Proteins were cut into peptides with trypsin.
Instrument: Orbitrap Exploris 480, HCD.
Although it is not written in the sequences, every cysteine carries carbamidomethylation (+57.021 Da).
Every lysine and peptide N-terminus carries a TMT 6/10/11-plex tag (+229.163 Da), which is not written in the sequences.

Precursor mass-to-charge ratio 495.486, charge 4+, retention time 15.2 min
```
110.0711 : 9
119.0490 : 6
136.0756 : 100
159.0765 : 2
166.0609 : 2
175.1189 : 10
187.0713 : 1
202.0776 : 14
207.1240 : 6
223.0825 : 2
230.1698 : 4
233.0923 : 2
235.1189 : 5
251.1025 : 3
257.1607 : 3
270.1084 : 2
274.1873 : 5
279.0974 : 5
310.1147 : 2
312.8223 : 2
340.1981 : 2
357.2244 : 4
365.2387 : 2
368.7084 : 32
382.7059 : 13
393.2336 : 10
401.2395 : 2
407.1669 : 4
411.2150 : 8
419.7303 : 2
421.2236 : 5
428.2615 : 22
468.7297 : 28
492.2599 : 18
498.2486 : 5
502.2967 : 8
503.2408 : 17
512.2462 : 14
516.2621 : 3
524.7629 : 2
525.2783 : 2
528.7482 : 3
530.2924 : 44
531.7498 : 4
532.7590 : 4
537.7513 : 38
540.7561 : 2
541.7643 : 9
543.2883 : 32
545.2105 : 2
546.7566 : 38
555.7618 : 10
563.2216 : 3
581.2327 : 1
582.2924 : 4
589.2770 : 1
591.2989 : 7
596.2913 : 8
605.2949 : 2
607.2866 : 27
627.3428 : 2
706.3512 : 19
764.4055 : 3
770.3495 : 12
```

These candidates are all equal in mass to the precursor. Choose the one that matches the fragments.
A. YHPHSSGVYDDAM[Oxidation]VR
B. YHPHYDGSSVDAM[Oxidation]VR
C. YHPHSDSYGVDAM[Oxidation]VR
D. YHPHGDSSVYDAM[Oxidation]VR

Chosen: D (YHPHGDSSVYDAM[Oxidation]VR). Counting the matched b and y ions gives 11 for A, 11 for B, 11 for C and 17 for D.

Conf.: 99%
Matched peaks:
mz,ion
110.0711,immonium H
136.0756,immonium Y
159.0765,internal DA-CO
175.1189,y1
187.0713,internal DA
207.1240,internal HP-CO
230.1698,tag ion
235.1189,internal HP
251.1025,internal YD-CO
257.1607,y2-NH3
274.1873,y2
279.0974,internal YD
310.1147,internal HGD
312.8223,b6^3
357.2244,y3-CH4SO
365.2387,a1
382.7059,b4^2
393.2336,b1
407.1669,internal PHGD
411.2150,b5^2
421.2236,y3
428.2615,y4-CH4SO
468.7297,b6^2
492.2599,y4
502.2967,a2
503.2408,b7-H2O^2
512.2462,b7^2
530.2924,b2
543.2883,y5-CH4SO
546.7566,b8-H2O^2
555.7618,b8^2
581.2327,internal PHGDSS
589.2770,y5-H2O
596.2913,b9-H2O^2
605.2949,b9^2
607.2866,y5
627.3428,b3
706.3512,y6-CH4SO
764.4055,b4
770.3495,y6